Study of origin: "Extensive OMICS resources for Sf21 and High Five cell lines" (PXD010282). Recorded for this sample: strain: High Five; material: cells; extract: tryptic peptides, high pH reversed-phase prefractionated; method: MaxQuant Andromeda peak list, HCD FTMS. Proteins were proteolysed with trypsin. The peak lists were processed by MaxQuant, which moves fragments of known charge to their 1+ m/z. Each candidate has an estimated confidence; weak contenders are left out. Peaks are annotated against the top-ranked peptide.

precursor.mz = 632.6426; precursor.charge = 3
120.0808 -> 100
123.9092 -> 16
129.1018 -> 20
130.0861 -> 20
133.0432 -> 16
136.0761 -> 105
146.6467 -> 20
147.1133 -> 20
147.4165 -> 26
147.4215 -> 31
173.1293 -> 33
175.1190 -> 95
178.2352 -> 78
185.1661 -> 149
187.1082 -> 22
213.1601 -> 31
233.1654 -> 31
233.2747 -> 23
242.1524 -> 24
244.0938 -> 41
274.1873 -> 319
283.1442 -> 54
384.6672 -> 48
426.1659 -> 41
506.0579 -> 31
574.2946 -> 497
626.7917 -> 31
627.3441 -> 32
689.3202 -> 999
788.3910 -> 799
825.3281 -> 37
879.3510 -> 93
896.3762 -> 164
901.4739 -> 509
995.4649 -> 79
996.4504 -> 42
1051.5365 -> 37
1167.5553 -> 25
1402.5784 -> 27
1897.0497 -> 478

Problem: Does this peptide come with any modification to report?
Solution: Modifications to report: none.

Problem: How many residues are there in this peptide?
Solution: 17 amino acid residues.

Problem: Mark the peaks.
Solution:
689.32: y6
788.39: y7
901.47: y8
574.29: y5
274.19: y2
896.38: b8
185.17: VL-CO internal
136.08: immonium Y
120.08: immonium F
175.12: y1
879.35: b8-NH3
283.14: a2
244.09: NE internal
426.17: b3
213.16: VL internal

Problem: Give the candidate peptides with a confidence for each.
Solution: FYDVNEGAVLVDGQDVR
ID confidence: 99%
Runners-up: -